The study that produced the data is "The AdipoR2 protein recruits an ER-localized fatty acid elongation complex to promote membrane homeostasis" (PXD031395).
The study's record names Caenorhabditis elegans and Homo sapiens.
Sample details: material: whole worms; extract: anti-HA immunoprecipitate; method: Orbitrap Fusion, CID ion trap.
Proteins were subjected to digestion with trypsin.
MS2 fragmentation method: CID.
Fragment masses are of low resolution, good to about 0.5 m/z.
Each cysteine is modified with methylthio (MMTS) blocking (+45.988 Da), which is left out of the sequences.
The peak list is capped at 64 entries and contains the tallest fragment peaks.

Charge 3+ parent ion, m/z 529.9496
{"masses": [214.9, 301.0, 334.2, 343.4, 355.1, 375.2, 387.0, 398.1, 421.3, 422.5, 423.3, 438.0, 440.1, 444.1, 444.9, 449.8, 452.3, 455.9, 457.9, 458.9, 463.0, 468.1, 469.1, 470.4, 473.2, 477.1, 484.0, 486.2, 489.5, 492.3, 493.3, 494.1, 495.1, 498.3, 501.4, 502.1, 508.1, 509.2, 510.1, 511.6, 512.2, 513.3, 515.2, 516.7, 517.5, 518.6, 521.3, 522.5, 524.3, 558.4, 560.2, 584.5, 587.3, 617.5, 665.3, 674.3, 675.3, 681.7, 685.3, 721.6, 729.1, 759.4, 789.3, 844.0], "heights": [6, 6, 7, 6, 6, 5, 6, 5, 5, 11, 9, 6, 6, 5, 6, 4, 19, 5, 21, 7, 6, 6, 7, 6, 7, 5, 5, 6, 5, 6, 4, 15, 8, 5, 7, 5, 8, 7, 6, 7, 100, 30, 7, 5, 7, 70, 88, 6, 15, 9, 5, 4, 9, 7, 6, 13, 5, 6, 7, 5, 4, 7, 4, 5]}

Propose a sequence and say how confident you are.
KIINSENDSNVNLK, 99%

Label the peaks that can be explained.
452.3 y8²⁺ or b4-NH3
457.9 b8²⁺
473.2 y4
524.3 parent-H2O³⁺
558.4 b10²⁺
587.3 y5
674.3 y6
675.3 y6 M+1
685.3 b6
789.3 y7

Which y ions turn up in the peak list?
y4, y5, y6 and y7.

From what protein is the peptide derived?
T-complex protein 1 subunit delta (cct-4, P47208, Caenorhabditis elegans), residues 192 to 205.

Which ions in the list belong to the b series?
b6, b8 and b10.

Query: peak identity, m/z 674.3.
The peak at m/z 674.3 is the ion y6, which here means the last 6 residues (SNVNLK), charge 1+.